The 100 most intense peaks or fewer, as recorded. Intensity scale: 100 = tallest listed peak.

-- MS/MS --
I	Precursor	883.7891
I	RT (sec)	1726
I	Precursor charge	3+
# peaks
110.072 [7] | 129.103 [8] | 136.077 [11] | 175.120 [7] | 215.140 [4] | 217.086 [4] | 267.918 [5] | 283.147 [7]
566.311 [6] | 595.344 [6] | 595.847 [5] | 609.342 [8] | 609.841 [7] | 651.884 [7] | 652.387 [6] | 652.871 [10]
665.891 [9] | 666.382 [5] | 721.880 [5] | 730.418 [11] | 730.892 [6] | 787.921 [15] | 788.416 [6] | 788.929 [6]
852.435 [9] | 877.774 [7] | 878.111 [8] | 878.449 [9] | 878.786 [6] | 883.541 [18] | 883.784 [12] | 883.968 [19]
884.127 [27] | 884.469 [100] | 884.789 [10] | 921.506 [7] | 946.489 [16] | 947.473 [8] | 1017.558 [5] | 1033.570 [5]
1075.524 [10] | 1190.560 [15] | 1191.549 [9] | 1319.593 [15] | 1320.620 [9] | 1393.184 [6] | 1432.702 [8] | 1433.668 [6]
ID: YFVRPKPESLLEDESEDELVVR 90%
Mods: none
Elemental formula: C118H185N29O40
Calculated monoisotopic mass: 2648.3334 Da
Precursor error: +4.6 ppm
Intensity explained: 32%
Protein: Glutamate synthase large subunit domain 1 stand-alone protein (DEACI_1340, A0A8S0XVY5)
Location: 110-131
Precursor neutral mass: 2648.345 Da
What each peak is: 136.077 immonium Y, 175.120 y1+, 283.147 a2+, 566.311 b4+, 609.342 b10++, 609.841 b10++ M+1, 665.891 b11++, 730.418 y6+, 787.921 b13++, 788.416 b13++ M+1, 852.435 b14++, 946.489 y8+, 1017.558 b8+, 1075.524 y9+, 1190.560 y10+, 1319.593 y11+, 1432.702 y12+

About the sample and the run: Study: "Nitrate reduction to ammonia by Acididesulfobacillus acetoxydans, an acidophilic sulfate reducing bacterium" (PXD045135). The sample material stems from Acididesulfobacillus acetoxydans. Conditions of this sample: strain: DSM 29876; material: cells; medium: anoxic basal medium with glycerol and yeast extract; time: mid-exponential phase; treatment: nitrate as electron acceptor (20 mM nitrate). Peptides were generated by digestion with trypsin. Spectra from Orbitrap Exploris 480, fragmentation method HCD.